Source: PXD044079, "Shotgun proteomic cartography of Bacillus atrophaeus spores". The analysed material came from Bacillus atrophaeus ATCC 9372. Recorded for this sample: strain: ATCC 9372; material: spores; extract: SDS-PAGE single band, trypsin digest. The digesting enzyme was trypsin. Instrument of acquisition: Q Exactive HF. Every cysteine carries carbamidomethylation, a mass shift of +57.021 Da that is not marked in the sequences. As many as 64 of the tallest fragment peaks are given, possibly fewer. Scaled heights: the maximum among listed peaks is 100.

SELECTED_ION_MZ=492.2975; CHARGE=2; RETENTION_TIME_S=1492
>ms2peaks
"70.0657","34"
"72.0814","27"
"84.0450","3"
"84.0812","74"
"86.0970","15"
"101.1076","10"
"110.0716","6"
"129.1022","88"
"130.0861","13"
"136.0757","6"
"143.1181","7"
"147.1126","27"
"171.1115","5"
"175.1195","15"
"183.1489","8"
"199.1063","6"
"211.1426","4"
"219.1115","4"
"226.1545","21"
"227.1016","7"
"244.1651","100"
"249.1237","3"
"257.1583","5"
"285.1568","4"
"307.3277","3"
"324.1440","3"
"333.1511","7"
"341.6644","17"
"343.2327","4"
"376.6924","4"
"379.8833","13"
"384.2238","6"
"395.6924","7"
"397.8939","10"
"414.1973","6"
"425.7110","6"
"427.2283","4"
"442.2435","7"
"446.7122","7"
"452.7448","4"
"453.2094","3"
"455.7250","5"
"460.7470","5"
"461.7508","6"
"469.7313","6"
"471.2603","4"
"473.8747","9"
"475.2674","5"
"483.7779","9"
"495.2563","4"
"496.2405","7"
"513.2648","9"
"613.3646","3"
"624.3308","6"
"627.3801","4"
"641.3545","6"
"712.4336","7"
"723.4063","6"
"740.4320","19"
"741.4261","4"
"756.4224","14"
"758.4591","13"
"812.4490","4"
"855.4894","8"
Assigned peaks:
y1 +K 147.1126
y2 +P 244.1651
y3 +V 343.2327
y6 +NGL 627.3801
y7 +E 756.4224
y8 +V 855.4894
b4 471.2603
b6 +GL 641.3545
b7 +V 740.4320
y1-H2O 129.1022
y1-NH3 130.0861
y2-H2O 226.1545
b2-NH3 211.1426
b6-NH3 624.3308
b7-NH3 723.4063
a1 101.1076
a6 613.3646
a7 712.4336
p-NH3++ 483.7779
internal GL-CO 143.1181
internal GL 171.1115
internal NGL 285.1568
internal NGLV 384.2238
internal ENGL 414.1973
P immonium 70.0657
V immonium 72.0814
E-H2O immonium 84.0450
K-NH3 immonium 84.0812
L/I immonium 86.0970
Top candidate: KVENGLVPK
Confidence in the match: 99%
PTMs: none
Formula: C44H78N12O13
Error: -0.7 ppm
Bond coverage: 7 of 8
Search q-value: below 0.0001
Organism: Bacillus atrophaeus
Order not shown by the fragments: G5-L6